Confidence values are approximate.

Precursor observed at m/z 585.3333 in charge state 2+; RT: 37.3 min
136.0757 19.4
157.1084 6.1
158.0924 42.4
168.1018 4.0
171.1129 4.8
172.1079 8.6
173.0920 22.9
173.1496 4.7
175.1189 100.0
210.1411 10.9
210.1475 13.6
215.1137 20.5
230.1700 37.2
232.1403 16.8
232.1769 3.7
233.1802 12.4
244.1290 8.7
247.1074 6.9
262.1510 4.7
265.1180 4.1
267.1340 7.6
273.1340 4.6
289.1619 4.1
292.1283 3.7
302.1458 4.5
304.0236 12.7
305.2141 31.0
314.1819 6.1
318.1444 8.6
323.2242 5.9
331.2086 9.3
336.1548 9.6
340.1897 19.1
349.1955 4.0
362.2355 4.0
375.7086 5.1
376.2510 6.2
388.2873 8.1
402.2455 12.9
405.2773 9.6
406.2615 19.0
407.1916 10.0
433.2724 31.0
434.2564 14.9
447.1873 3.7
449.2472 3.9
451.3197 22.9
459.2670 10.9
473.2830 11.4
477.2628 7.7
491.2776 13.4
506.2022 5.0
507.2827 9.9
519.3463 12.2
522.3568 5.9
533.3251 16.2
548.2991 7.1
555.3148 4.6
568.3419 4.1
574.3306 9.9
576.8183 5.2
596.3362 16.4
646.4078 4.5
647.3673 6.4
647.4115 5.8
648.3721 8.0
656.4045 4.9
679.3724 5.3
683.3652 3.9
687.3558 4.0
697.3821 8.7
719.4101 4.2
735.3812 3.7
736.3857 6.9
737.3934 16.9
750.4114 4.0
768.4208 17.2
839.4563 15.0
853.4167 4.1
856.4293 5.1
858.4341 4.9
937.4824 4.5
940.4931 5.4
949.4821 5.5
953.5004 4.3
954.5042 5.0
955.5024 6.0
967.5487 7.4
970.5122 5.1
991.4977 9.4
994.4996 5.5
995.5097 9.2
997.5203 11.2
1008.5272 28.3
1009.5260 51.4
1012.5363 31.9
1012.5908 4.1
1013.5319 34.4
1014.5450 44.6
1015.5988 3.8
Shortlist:
1. [TMTpro]-QYTAAVGR (very strong)
Formula: C45[13C]7H85N13[15N]2O15 | Calculated monoisotopic mass: 1168.6525 Da | Error: -0.4 ppm | Share of listed intensity explained: 38% | Protein match: Inter alpha-trypsin inhibitor, heavy chain 4 (Itih4, F7EYF5) | Protein's organism: Rattus norvegicus
Annotated peaks: 136.0757 imm Y; 157.1084 y1-H2O; 158.0924 y1-NH3; 175.1189 y1; 215.1137 y2-NH3; 232.1403 y2; 244.1290 internal-TAA; 305.2141 whole tag; 314.1819 y3-NH3; 318.1444 internal-YTA-H2O; 331.2086 y3; 336.1548 internal-YTA; 402.2455 y4; 405.2773 a1; 407.1916 internal-YTAA; 433.2724 b1; 473.2830 y5; 568.3419 a2; 574.3306 y6; 576.8183 prec-NH3^2; 596.3362 b2; 679.3724 b3-H2O; 697.3821 b3; 737.3934 y7; 750.4114 b4-H2O; 768.4208 b4; 839.4563 b5

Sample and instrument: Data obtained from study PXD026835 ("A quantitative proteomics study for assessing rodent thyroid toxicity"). Sample origin: Rattus norvegicus. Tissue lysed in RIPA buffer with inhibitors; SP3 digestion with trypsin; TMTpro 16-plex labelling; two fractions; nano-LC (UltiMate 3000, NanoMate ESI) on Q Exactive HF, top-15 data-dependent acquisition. Sample conditions: strain: Wistar (RjHan:WI), male; material: liver; fraction: 2. Cleavage enzyme: trypsin. How were the spectra acquired? On Q Exactive HF, using HCD.